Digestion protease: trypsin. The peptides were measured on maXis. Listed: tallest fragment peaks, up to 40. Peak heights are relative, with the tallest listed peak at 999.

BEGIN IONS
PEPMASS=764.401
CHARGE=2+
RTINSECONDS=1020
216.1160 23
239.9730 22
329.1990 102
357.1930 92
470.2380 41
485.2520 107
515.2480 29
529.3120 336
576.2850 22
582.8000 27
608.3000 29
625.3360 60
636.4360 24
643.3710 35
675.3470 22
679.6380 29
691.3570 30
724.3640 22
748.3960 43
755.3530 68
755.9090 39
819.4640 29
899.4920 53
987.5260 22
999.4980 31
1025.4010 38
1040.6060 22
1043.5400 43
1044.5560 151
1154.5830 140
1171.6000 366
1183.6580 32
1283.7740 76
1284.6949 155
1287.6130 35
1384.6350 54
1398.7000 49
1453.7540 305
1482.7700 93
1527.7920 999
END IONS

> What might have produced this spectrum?
(cam)-WLQGSQELPREK, probability 0.85

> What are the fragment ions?
a1 = 216.1160 | a2 = 329.1990 | b2 = 357.1930 | b3 = 485.2520 | y4 = 529.3120 | b11^2 = 691.3570 | y7 = 899.4920 | b8 = 999.4980 | y9 = 1043.5400 | y10-NH3 = 1154.5830 | y10 = 1171.6000 | y11 = 1284.6949 | precursor = 1527.7920

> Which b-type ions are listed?
b2, b3, b8 and b11.